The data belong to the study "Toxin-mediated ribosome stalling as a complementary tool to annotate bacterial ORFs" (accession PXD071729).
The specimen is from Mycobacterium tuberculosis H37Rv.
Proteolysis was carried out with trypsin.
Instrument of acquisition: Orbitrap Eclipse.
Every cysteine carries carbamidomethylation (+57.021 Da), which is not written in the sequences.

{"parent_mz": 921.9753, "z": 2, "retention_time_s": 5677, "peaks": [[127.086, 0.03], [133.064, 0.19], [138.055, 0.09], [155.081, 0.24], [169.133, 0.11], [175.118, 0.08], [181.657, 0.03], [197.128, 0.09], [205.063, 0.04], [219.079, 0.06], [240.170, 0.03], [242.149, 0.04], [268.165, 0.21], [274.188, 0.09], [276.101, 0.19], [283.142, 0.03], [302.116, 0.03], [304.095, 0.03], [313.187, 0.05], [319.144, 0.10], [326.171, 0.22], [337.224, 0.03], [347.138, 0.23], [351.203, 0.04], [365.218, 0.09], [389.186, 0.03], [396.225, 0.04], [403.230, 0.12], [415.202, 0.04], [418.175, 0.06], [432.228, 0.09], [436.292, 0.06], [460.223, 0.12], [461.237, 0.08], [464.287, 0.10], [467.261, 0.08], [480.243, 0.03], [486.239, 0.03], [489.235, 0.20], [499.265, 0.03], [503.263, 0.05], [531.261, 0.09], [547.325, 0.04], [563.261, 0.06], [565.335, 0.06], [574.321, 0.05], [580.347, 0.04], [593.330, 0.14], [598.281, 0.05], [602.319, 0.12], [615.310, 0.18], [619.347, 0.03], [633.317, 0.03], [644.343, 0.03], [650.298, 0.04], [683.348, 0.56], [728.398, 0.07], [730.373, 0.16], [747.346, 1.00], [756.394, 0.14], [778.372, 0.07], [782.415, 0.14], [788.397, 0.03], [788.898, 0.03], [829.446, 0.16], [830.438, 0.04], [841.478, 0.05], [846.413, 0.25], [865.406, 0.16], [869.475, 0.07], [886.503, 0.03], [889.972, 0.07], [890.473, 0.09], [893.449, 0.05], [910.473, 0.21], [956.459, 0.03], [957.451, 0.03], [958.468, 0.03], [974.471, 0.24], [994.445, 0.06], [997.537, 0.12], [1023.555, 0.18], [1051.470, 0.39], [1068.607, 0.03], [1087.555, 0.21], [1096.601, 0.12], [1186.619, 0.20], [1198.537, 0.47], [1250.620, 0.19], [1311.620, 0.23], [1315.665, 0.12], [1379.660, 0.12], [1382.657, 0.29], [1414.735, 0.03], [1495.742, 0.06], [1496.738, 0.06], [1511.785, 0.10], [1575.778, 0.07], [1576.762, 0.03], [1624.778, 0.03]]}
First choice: PGLPVEYLQVPSPSM[Oxidation]GR
Match confidence: confident
Could also be: none
Chemical formula: C82H131N21O25S
Share of listed intensity explained: 57%
Cleavages seen: 12 of 16
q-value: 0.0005
Residues whose order the peaks leave open: P1-G2, P13-G16
Explained peaks: y1 (175.118) | y5 (563.261) | y6 (650.298) | y7 (747.346) | y8 (846.413) | y9 (974.471) | y10 (1087.555) | y11 (1250.620) | y12 (1379.660) | y14 (1575.778) | y14^2+ (788.397) | b2 (155.081) | b3 (268.165) | b4 (365.218) | b5 (464.287) | b6 (593.330) | b7 (756.394) | b8 (869.475) | b9 (997.537) | b10 (1096.601) | y5-CH4SO (499.265) | y7-CH4SO (683.348) | y8-CH4SO (782.415) | y8-NH3^2+ (415.202) | y9-CH4SO (910.473) | y9-H2O (956.459) | y9-NH3 (957.451) | y10-CH4SO (1023.555) | y11-CH4SO (1186.619) | y12-CH4SO (1315.665) | y13-CH4SO (1414.735) | y14-CH4SO (1511.785) | a2 (127.086) | a3 (240.170) | a4 (337.224) | a5 (436.292) | a6 (565.335) | a7 (728.398) | a8 (841.478) | a10 (1068.607) | precursor-CH4SO^2+ (889.972) | internal PVE (326.171) | internal PVEY (489.235) | internal PVEYL (602.319) | internal PVEYLQ (730.373) | y14^2+ isotope (788.898) | precursor-CH4SO^2+ isotope (890.473)